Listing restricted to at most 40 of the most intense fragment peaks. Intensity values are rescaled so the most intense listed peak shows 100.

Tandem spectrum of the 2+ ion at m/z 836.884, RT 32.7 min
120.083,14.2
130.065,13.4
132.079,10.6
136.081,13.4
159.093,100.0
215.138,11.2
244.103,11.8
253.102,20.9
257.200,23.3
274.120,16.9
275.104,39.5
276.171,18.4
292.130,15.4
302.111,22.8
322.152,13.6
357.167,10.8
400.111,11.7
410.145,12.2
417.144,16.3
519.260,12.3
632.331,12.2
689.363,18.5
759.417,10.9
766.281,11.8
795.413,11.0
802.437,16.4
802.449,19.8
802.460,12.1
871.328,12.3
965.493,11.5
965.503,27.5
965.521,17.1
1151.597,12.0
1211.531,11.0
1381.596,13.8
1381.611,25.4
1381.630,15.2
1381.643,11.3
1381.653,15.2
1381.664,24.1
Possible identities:
1. AVFKNEIYWDDWS (90%)
Mods: none
Molecular formula: C80H105N17O23
Calculated mass: 1671.7569 Da
Cleavages seen: 5 of 12
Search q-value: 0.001
Protein: Sortilin-related receptor (SORL1, Q92673)
Neutral mass: 1671.753 Da
Residues whose order the peaks leave open: A1-E6, W12-S13
Interpreted peaks:
y2 292.130
y6 871.328
b6 689.363
b7 802.449
b8 965.503
b9 1151.597
b11 1381.643
y2-18 274.120
WDD internal 417.144
FKNE internal 519.260
Imm-F 120.083
Imm-W 159.093

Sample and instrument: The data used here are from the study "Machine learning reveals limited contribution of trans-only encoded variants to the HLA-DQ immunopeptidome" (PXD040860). The sample originates from Homo sapiens. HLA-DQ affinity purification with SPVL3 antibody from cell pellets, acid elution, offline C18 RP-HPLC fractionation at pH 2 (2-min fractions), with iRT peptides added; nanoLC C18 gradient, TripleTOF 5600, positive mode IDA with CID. The sample: run type: fraction series; strain: IHW09084; material: HLA-homozygous B lymphoblastoid cells; medium: RPMI with 15% fetal bovine serum and sodium pyruvate; extract: HLA-DQ-bound peptides (SPVL3 antibody affinity eluate); fraction: RP-HPLC fraction 24. Digestion protocol: none (no protease). The instrument used was TripleTOF 5600.